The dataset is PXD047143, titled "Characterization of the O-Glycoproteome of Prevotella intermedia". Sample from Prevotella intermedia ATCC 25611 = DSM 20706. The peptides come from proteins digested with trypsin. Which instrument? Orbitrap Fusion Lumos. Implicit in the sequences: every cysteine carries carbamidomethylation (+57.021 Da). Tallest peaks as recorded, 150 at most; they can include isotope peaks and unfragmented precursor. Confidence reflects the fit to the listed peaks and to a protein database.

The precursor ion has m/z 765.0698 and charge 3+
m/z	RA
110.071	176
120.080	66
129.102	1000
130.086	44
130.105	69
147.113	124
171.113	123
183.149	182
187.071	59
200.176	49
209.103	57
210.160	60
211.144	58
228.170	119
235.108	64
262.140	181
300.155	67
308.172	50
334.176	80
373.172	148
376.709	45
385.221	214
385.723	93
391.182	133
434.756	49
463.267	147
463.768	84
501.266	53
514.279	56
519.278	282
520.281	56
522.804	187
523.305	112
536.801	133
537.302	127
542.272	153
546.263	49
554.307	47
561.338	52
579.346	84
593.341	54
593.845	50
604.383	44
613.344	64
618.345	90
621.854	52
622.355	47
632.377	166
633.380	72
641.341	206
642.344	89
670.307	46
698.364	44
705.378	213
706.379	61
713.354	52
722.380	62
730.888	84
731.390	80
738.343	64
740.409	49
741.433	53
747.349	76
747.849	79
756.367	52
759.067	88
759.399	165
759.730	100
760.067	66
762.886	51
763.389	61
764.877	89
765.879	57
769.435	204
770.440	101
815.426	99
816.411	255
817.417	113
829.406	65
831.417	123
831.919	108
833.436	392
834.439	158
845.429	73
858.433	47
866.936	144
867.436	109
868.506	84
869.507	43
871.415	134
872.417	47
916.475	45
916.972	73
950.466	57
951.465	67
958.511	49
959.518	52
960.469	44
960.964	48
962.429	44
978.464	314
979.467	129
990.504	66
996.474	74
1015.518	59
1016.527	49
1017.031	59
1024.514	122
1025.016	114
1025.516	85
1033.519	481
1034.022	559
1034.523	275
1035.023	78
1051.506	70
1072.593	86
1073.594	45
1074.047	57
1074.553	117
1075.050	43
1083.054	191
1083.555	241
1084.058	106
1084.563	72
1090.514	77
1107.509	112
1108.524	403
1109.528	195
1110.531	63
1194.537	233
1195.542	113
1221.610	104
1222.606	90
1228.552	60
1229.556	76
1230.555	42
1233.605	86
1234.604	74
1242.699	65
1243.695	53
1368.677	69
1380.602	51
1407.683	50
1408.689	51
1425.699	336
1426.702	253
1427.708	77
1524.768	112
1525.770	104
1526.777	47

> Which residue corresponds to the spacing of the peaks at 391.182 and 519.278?
The difference is 128.096, which corresponds to lysine (K), residue mass 128.095.

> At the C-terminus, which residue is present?
Lysine (K)

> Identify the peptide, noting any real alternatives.
KVSFVAHVGFLGW(+31.99)QSVKEDK [90%]

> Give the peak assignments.
y1-H2O 129.102, y18 2+ isotope 1034.022, y18 2+ 1033.519, y9 1108.524, y7 833.436, y12 1425.699, y4 519.278, y18 2+ 2nd isotope 1034.523, y7-NH3 816.411, y12 isotope 1426.702, y19 2+ isotope 1083.555, b7 2+ 385.221, y6 705.378, b7 769.435, y9 isotope 1109.528, y19 2+ 1083.054, y2 262.140, H immonium 110.071, b6 632.377, precursor-NH3 3+ 759.399, y7 isotope 834.439, y3-H2O 373.172, b9 2+ 463.267, y15 2+ 866.936, y3 391.182, b10 2+ 536.801, b10 2+ isotope 537.302, y1 147.113, internal VA 171.113, y14 2+ 831.417, y18-H2O 2+ 1024.514, b2 228.170, b19 2+ isotope 1074.553, y18-H2O 2+ isotope 1025.016, y7-NH3 isotope 817.417, y13 1524.768, y15 2+ isotope 867.436, y14 2+ isotope 831.919, y19 2+ 2nd isotope 1084.058, y13 isotope 1525.770, y10 1221.610, b7 isotope 770.440, precursor-NH3 3+ isotope 759.730, y7-H2O 815.426, b7 2+ isotope 385.723, y10 isotope 1222.606, y5 618.345, precursor-H2O 3+ 759.067, b10 1072.593, y18-H2O 2+ 2nd isotope 1025.516, b13 2+ 730.888, b9 2+ isotope 463.768, b8 868.506, internal VSF 334.176, b13 2+ isotope 731.390, y18 2+ 3rd isotope 1035.023, y9-H2O 1090.514, y12 2nd isotope 1427.708, y16 2+ isotope 916.972, y19 2+ 3rd isotope 1084.563, b6 isotope 633.380, y8 1051.506, y11 1368.677, y1-H2O isotope 130.105, F immonium 120.080, precursor-NH3 3+ 2nd isotope 760.067, b12 1242.699, internal SF 235.108, b12-NH3 2+ 613.344, y9 2nd isotope 1110.531, b13-NH3 2+ 722.380, y13 2+ isotope 763.389, y6 isotope 706.379, b2-H2O 210.160, b2-NH3 211.144, b19 2+ 1074.047, internal AH 209.103, y4 isotope 520.281, b11 2+ 593.341, y4-H2O 501.266, b12 isotope 1243.695, b5 561.338, y12 2+ 713.354, b12 2+ 621.854, y13 2+ 762.886, y12-H2O isotope 1408.689, y12-H2O 1407.683, internal VAH 308.172, b11 2+ isotope 593.845, a2 200.176, b8 2+ 434.756, y13 2nd isotope 1526.777, b12 2+ isotope 622.355, b7-NH3 2+ 376.709, b10 isotope 1073.594, y16 2+ 916.475, y1-NH3 130.086, a6 604.383, b19 2+ 2nd isotope 1075.050, b8 isotope 869.507